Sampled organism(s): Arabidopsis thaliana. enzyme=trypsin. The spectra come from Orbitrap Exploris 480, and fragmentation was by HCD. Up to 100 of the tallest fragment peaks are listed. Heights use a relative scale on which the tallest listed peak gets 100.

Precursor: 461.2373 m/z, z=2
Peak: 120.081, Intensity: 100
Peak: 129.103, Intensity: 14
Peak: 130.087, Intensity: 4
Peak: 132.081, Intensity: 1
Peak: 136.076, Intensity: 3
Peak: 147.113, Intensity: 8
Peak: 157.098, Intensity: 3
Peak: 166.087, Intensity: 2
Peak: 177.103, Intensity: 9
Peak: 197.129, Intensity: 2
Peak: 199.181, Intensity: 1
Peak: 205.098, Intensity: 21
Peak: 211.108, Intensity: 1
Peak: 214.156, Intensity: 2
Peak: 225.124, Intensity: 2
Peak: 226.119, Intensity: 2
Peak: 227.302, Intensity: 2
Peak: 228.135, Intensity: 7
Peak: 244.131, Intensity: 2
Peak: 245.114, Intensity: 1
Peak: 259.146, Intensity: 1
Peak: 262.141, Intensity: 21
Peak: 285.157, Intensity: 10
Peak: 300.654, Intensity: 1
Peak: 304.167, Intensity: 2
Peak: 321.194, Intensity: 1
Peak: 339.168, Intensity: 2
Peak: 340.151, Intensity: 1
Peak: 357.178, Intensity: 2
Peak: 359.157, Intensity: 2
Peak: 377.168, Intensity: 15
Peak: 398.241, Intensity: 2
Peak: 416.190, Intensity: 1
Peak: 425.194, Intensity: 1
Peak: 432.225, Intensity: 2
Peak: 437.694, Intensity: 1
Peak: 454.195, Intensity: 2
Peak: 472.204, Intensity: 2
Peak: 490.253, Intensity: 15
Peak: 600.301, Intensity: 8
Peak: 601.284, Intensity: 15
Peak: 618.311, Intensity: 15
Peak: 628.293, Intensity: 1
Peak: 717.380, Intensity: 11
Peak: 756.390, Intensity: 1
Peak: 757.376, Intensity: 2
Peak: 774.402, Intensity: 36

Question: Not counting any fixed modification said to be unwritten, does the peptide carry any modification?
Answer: Negative.

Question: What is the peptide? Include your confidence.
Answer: FGVQIDDK [0.99]

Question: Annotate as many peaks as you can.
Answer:
- y1+ +K, 147.113
- y2+ +D, 262.141
- y3+ +D, 377.168
- y4+ +I, 490.253
- y5+ +Q, 618.311
- y6+ +V, 717.380
- y7+ +G, 774.402
- b2+ +FG, 205.098
- b3+ +V, 304.167
- b4+ +Q, 432.225
- y1-H2O+, 129.103
- y1-NH3+, 130.087
- y2-H2O+, 244.131
- y2-NH3+, 245.114
- y3-H2O+, 359.157
- y5-H2O+, 600.301
- y5-NH3+, 601.284
- y5-H2O++, 300.654
- y7-H2O+, 756.390
- y7-NH3+, 757.376
- a2+, 177.103
- int(GV), 157.098
- int(VQ), 228.135
- int(GVQ), 285.157
- int(QID), 357.178
- int(GVQI), 398.241
- int(QIDD), 472.204
- Imm-F, 120.081